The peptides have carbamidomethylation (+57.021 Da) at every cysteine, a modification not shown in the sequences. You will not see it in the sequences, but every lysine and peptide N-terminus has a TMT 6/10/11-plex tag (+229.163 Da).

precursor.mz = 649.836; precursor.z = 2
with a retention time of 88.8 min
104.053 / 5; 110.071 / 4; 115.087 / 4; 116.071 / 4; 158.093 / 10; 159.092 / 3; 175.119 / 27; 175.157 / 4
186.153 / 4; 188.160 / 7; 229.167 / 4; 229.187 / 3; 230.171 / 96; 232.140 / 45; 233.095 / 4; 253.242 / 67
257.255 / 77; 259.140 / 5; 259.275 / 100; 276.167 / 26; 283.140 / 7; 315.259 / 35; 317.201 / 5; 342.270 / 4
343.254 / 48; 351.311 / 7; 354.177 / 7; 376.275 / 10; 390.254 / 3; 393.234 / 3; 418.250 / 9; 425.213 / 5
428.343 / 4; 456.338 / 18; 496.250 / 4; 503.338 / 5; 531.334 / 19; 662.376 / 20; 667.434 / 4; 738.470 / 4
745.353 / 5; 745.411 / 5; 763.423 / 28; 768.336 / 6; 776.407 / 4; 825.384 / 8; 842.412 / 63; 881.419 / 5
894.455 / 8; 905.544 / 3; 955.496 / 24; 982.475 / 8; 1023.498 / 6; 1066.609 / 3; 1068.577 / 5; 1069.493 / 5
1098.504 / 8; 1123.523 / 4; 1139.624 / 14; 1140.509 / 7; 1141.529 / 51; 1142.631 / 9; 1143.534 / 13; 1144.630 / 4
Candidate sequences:
1) STIMTMETR (confidence 99%)
PTMs: only the fixed ones | Formula: C50[13C]4H96N13[15N]O18S2 | Monoisotopic mass: 1297.6573 Da | Explained intensity: 29% | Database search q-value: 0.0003 | Source protein: IF rod domain-containing protein (MGAL_10B045472, A0A8B6FYZ0) | Stretches of unproven order: none
Peak identities: 104.053 imm. M, 158.093 y1-NH3, 175.119 y1, 230.171 intact tag, 259.140 y2-NH3, 276.167 y2, 317.201 b1, 390.254 a2, 418.250 b2, 503.338 a3, 531.334 b3, 662.376 b4, 745.411 b5-H2O, 763.423 b5, 768.336 y6, 881.419 y7, 894.455 b6, 982.475 y8, 1023.498 b7

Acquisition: The sample analysed here came from Mytilus galloprovincialis. Conditions of this sample: run type: fraction series; material: gills; mixed conditions: control, solvent control (acetone) and TDCPP 10 µg/L at 7 and 28 days; extract: high pH reversed-phase peptide fraction; fraction: fraction 4. Digestion was done with trypsin. Recorded on LTQ Orbitrap Elite.